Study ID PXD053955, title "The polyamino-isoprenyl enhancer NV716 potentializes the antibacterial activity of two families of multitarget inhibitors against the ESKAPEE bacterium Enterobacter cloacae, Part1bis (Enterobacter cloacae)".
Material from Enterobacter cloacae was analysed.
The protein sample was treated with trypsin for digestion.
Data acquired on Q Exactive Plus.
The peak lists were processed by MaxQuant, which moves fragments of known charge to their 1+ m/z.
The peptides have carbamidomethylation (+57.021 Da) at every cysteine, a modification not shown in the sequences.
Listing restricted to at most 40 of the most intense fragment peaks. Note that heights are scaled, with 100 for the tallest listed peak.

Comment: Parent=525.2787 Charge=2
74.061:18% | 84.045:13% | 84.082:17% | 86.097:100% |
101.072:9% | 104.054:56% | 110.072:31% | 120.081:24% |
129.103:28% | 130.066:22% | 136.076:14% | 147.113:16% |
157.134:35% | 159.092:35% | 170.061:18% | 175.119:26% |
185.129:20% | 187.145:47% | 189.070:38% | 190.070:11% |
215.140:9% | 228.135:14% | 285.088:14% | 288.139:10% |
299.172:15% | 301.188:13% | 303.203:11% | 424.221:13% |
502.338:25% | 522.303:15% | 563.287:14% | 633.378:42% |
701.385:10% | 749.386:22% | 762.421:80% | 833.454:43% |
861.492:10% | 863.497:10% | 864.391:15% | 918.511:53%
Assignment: MGVEMTLLR
Reliability: 99%
Could also be: none in contention
Formula: C44H80N12O13S2
Calculated monoisotopic mass: 1048.5409 Da
Mass error: +1.8 ppm
Explained intensity: 52%
Species: Enterobacter cloacae
Residues the ladder does not order: T6-L8
Matched peaks: 74.061 imm. T, 84.045 imm. E-H2O, 86.097 imm. L/I, 104.054 imm. M, 175.119 y1, 187.145 internal TL-CO, 189.070 b2, 215.140 internal TL, 288.139 b3, 502.338 y4, 633.378 y5, 762.421 y6, 861.492 y7, 918.511 y8